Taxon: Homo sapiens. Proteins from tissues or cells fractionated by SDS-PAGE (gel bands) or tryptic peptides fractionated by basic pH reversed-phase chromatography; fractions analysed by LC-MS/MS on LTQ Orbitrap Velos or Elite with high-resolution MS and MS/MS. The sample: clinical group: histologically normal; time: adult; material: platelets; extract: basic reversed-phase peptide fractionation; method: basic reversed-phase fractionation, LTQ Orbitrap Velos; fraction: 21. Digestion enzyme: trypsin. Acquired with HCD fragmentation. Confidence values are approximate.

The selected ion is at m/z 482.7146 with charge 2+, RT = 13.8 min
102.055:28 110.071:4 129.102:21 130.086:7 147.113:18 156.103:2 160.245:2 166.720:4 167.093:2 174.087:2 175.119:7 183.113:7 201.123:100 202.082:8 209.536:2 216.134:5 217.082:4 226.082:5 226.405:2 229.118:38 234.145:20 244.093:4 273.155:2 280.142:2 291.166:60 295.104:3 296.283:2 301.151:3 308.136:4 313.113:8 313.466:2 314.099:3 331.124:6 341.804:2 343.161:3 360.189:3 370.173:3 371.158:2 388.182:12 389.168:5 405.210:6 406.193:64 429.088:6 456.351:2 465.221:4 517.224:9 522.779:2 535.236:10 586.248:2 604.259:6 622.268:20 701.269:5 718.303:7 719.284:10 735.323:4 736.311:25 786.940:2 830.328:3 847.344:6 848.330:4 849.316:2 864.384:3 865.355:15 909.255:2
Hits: {"VENSEN[+0.9840]GSK": 0.99}
Modifications: deamidation on N6
Error: +0.1 ppm
Share of listed intensity explained: 83%
Cleavages seen: 8 of 8
Taxon: Homo sapiens
Precursor neutral mass: 963.415 Da
Residues whose order the peaks leave open: none
Peaks accounted for:
102.055 28 imm. E
110.071 4 none
129.102 21 y1-H2O
130.086 7 y1-NH3
147.113 18 y1
156.103 2 none
160.245 2 none
166.720 4 none
167.093 2 none
174.087 2 internal-NS-CO
175.119 7 none
183.113 7 none
201.123 100 a2
202.082 8 internal-NS
209.536 2 none
216.134 5 y2-H2O
217.082 4 internal-SE
226.082 5 internal-EN-H2O
226.405 2 none
229.118 38 b2
234.145 20 y2
244.093 4 internal-EN
273.155 2 y3-H2O
280.142 2 none
291.166 60 y3
295.104 3 none
296.283 2 none
301.151 3 none
308.136 4 none
313.113 8 internal-ENS-H2O
313.466 2 none
314.099 3 none
331.124 6 internal-ENS
341.804 2 none
343.161 3 b3
360.189 3 none
370.173 3 none
371.158 2 none
388.182 12 y4-H2O
389.168 5 y4-NH3
405.210 6 none
406.193 64 y4
429.088 6 none
456.351 2 none
465.221 4 none
517.224 9 y5-H2O
522.779 2 none
535.236 10 y5
586.248 2 none
604.259 6 y6-H2O
622.268 20 y6
701.269 5 none
718.303 7 y7-H2O
719.284 10 y7-NH3
735.323 4 none
736.311 25 y7
786.940 2 none
830.328 3 none
847.344 6 y8-H2O
848.330 4 y8-NH3
849.316 2 none
864.384 3 none
865.355 15 y8
909.255 2 none